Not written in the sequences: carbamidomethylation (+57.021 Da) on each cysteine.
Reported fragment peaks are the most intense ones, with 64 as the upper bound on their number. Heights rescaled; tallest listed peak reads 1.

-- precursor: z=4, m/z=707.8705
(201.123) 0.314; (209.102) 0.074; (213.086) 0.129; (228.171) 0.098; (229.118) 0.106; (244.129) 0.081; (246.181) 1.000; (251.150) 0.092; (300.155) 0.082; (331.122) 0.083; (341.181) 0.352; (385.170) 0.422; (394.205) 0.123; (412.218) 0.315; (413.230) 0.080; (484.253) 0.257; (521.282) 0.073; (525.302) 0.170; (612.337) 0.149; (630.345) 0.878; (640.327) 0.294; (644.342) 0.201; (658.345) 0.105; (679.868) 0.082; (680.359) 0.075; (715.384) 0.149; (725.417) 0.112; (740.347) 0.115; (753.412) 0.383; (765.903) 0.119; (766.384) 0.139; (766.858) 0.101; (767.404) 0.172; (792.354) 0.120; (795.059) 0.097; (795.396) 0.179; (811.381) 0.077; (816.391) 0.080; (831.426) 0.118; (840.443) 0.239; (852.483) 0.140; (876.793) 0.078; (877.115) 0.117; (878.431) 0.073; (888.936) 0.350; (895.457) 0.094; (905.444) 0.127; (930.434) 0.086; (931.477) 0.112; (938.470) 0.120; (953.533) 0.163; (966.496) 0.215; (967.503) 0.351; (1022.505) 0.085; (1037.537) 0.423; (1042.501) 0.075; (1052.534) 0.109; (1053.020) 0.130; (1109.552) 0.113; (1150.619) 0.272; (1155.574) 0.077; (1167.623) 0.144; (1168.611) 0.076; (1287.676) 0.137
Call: SLPDKAIDLVDMTAAHLAAQHPATDVK (prob. 99%)
Molecular formula: C123H202N34O40S | Precursor error: -0.3 ppm | Share of listed intensity explained: 71% | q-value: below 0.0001 | Taxon: Streptococcus mutans | Residues the ladder does not order: S1-L2, P3-A6, P22-D25, V26-K27
Marked peaks:
(201.123) 0.314 [b2]; (209.102) 0.074 [int AH]; (213.086) 0.129 [int PD]; (228.171) 0.098 [y2-H2O]; (229.118) 0.106 [int ID]; (244.129) 0.081 [int DK]; (246.181) 1.000 [y2]; (251.150) 0.092 [int HL]; (300.155) 0.082 [int AID]; (331.122) 0.083 [unassigned]; (341.181) 0.352 [int PDK]; (385.170) 0.422 [int PATD]; (394.205) 0.123 [unassigned]; (412.218) 0.315 [int PDKA]; (413.230) 0.080 [unassigned]; (484.253) 0.257 [unassigned]; (521.282) 0.073 [unassigned]; (525.302) 0.170 [int PDKAI]; (612.337) 0.149 [b6]; (630.345) 0.878 [y6]; (640.327) 0.294 [int PDKAID]; (644.342) 0.201 [y12 2+]; (658.345) 0.105 [unassigned]; (679.868) 0.082 [y13 2+]; (680.359) 0.075 [unassigned]; (715.384) 0.149 [y14 2+]; (725.417) 0.112 [b7]; (740.347) 0.115 [unassigned]; (753.412) 0.383 [unassigned]; (765.903) 0.119 [y15 2+]; (766.384) 0.139 [unassigned]; (766.858) 0.101 [unassigned]; (767.404) 0.172 [y7]; (792.354) 0.120 [unassigned]; (795.059) 0.097 [unassigned]; (795.396) 0.179 [unassigned]; (811.381) 0.077 [unassigned]; (816.391) 0.080 [unassigned]; (831.426) 0.118 [y16 2+]; (840.443) 0.239 [b8]; (852.483) 0.140 [unassigned]; (876.793) 0.078 [unassigned]; (877.115) 0.117 [unassigned]; (878.431) 0.073 [y8-NH3]; (888.936) 0.350 [y17 2+]; (895.457) 0.094 [y8]; (905.444) 0.127 [unassigned]; (930.434) 0.086 [unassigned]; (931.477) 0.112 [unassigned]; (938.470) 0.120 [y18 2+]; (953.533) 0.163 [b9]; (966.496) 0.215 [y9]; (967.503) 0.351 [b19 2+]; (1022.505) 0.085 [unassigned]; (1037.537) 0.423 [y10]; (1042.501) 0.075 [unassigned]; (1052.534) 0.109 [y20 2+]; (1053.020) 0.130 [unassigned]; (1109.552) 0.113 [unassigned]; (1150.619) 0.272 [y11]; (1155.574) 0.077 [unassigned]; (1167.623) 0.144 [b11]; (1168.611) 0.076 [unassigned]; (1287.676) 0.137 [y12]

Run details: The analysed material came from Streptococcus mutans serotype C. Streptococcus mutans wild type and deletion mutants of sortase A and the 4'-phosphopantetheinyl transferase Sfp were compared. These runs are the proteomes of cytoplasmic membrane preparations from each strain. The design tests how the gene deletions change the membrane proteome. Conditions of this sample: material: cytoplasmic membrane; medium: Terleckyj defined medium; genotype: sfp deletion. The sample was digested using trypsin. For these measurements the instrument was Q Exactive HF.